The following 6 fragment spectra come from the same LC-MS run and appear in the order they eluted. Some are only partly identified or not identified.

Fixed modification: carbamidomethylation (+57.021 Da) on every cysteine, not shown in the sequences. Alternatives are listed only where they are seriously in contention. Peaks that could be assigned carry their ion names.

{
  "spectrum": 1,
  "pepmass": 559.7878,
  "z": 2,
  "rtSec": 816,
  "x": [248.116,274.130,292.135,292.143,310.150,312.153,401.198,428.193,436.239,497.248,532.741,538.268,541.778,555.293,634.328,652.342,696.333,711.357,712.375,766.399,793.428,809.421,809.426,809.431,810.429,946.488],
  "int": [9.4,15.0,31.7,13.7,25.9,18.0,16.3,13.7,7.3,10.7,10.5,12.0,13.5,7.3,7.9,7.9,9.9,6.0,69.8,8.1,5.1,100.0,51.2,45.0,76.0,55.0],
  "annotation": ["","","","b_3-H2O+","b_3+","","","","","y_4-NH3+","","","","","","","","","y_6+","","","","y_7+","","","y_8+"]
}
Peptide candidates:
- ATHPPTTTHR (85%)
Chemical formula: C47H75N17O15 | Error: -1.6 ppm | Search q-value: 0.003 | Protein's organism: Caulobacter vibrioides | Cleavage: one end was not made by the enzyme

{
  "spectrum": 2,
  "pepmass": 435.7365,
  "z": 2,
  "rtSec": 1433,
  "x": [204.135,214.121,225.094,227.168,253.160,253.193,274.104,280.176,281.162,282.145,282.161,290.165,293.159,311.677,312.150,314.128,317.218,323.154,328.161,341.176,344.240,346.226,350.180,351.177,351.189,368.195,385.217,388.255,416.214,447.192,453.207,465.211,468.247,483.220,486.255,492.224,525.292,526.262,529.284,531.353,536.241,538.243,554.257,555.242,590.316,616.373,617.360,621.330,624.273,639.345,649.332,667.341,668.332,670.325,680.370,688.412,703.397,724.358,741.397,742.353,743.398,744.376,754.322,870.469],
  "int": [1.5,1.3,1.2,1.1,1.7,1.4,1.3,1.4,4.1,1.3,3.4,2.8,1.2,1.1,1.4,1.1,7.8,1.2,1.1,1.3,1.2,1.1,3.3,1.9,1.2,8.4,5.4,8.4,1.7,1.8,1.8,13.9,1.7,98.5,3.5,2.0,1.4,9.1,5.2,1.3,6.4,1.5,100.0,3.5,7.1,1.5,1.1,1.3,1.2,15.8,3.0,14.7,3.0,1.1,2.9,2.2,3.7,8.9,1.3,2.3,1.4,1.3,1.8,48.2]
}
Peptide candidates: no confident match

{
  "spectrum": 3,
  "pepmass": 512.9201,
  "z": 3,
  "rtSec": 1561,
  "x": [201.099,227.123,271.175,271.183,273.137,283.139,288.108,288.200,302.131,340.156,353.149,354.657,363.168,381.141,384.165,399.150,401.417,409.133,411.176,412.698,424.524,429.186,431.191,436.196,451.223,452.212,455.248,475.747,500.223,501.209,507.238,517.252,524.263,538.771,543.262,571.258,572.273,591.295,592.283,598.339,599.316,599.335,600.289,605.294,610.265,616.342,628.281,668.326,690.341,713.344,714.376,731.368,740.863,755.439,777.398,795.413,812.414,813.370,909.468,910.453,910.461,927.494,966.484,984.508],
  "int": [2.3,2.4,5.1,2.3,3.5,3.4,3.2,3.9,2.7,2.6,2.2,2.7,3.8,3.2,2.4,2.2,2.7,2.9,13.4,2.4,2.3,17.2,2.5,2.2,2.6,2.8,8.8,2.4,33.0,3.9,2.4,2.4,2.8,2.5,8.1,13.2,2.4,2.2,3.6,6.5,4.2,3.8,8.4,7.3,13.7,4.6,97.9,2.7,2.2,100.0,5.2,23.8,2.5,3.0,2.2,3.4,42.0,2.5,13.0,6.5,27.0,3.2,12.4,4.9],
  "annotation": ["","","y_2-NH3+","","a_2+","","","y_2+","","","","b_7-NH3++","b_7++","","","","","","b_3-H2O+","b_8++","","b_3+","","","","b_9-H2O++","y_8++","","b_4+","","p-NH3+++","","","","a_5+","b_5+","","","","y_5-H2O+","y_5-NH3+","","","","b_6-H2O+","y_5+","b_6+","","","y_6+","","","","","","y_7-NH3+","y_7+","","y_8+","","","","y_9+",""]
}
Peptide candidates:
- HYQAAGPVD(-18.01)DNVLR (90%)
Chemical formula: C67H101N21O21 | Error: -6.3 ppm | Protein's organism: Caulobacter vibrioides

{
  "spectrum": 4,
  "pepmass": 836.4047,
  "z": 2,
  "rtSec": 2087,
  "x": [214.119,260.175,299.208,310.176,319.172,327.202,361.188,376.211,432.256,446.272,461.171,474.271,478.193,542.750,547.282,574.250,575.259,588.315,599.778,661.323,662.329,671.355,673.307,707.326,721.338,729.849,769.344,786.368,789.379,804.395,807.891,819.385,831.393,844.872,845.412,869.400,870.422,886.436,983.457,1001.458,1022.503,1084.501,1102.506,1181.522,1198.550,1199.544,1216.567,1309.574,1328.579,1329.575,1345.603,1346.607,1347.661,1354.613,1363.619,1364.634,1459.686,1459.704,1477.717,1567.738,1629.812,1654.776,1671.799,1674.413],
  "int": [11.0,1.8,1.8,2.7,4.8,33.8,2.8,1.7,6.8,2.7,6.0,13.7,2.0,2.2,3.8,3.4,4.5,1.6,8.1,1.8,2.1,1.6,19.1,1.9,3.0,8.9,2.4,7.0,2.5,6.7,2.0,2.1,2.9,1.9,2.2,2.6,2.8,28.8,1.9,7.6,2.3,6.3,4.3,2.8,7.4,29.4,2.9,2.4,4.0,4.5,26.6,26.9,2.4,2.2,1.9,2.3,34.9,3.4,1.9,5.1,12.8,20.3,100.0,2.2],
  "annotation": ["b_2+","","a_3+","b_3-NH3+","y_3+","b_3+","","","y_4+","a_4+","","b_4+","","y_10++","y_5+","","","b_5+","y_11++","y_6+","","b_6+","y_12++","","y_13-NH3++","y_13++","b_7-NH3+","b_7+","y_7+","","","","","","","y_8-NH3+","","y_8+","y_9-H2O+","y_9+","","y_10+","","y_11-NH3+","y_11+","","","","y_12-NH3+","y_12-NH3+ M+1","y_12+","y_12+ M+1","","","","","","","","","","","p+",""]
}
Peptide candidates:
- NVIFNT(-18.01)DPQNDLSGR (85%)
Chemical formula: C71H110N22O25 | Error: -3.8 ppm | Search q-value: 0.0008 | Protein's organism: Caulobacter vibrioides

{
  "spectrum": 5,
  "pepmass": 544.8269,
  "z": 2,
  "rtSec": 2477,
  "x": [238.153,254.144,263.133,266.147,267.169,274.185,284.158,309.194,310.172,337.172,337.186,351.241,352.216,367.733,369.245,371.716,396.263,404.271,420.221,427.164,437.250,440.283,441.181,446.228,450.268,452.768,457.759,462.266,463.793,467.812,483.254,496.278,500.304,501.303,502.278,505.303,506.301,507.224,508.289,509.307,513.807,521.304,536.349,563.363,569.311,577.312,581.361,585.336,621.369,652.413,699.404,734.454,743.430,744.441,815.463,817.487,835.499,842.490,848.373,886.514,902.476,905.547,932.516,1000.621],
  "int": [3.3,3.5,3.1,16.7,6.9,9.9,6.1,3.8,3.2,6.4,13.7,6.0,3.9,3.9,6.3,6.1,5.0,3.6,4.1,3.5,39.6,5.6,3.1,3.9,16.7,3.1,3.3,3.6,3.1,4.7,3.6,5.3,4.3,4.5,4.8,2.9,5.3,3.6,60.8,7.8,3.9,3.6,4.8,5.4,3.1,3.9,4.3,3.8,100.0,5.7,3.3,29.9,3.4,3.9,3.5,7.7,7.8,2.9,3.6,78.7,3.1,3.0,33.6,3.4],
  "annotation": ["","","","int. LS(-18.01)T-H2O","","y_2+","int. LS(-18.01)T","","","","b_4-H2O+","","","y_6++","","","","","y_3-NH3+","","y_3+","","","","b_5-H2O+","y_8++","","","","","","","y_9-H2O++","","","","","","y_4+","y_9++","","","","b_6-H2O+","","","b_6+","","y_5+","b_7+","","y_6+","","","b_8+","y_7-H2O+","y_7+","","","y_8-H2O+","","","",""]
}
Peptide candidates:
- ALS(-18.01)TLLAYVR (65%)
- ALST(-18.01)LLAYVR (25%)
Same sequence; the site is what is uncertain.
Protein's organism: Caulobacter vibrioides

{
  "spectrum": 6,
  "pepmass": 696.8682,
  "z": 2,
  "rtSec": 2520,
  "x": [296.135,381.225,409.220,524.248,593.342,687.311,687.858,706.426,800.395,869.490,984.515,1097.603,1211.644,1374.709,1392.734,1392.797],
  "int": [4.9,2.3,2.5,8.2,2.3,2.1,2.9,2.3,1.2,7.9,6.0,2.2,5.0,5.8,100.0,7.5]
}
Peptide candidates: no peptide assigned

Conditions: Taxon: Caulobacter vibrioides NA1000. Conditions of this sample: strain: NA1000; material: whole cells. Proteins were digested with trypsin. The peptides were measured on timsTOF Pro.